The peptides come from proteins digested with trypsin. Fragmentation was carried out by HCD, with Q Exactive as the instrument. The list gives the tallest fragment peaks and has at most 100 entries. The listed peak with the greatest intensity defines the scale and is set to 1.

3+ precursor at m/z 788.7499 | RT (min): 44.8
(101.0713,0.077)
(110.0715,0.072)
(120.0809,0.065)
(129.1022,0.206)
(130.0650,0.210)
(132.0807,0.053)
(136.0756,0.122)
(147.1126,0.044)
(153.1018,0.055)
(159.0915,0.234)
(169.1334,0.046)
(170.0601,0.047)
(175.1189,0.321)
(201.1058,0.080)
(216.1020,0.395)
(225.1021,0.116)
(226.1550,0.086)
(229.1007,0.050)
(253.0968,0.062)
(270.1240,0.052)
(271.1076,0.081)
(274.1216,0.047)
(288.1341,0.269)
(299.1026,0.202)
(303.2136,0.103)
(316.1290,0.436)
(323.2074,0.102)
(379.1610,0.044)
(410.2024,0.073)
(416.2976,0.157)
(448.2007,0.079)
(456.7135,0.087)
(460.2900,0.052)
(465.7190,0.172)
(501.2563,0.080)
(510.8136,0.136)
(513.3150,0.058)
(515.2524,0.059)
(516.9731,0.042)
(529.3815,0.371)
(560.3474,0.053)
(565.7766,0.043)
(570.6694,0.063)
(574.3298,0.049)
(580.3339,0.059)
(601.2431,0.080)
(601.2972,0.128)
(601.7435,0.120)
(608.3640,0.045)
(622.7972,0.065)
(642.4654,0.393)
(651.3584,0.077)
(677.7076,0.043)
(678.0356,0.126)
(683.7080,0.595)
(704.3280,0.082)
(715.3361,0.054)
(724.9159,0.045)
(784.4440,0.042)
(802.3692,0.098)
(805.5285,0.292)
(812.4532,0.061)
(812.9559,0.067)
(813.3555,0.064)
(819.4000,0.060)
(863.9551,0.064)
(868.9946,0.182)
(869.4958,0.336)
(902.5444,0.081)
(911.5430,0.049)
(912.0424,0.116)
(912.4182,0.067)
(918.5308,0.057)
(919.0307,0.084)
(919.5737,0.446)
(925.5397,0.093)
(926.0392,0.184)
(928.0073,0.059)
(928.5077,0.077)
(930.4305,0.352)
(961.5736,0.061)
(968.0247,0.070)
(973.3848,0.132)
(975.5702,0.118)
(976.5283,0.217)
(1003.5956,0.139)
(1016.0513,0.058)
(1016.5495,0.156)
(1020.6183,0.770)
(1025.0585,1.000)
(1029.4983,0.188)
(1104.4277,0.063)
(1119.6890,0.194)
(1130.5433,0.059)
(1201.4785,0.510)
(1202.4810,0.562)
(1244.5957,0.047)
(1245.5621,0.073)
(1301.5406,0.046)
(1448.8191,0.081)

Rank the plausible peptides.
WEPPKYDGGSQVTNYILLKR (very strong, 99%)

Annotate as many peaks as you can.
Q immonium 101.0713 | Y immonium 136.0756 | W immonium 159.0915 | y1 175.1189 | internal PK 226.1550 | a2 288.1341 | y2 303.2136 | b2 316.1290 | internal PPK 323.2074 | internal TNY 379.1610 | y3 416.2976 | y7^2 460.2900 | y8^2 510.8136 | y4 529.3815 | y9^2 560.3474 | internal PPKYD 601.2972 | y5 642.4654 | y17^3 651.3584 | y18^3 683.7080 | y13^2 724.9159 | y6 805.5285 | y15^2 863.9551 | y7-17 902.5444 | y7 919.5737 | y16^2 928.0073 | y16^2 isotope 928.5077 | y17-17^2 968.0247 | y17^2 976.5283 | y8-17 1003.5956 | y18-18^2 1016.0513 | y18-17^2 1016.5495 | y8 1020.6183 | y18^2 1025.0585 | y9 1119.6890 | b11 1245.5621 | y13 1448.8191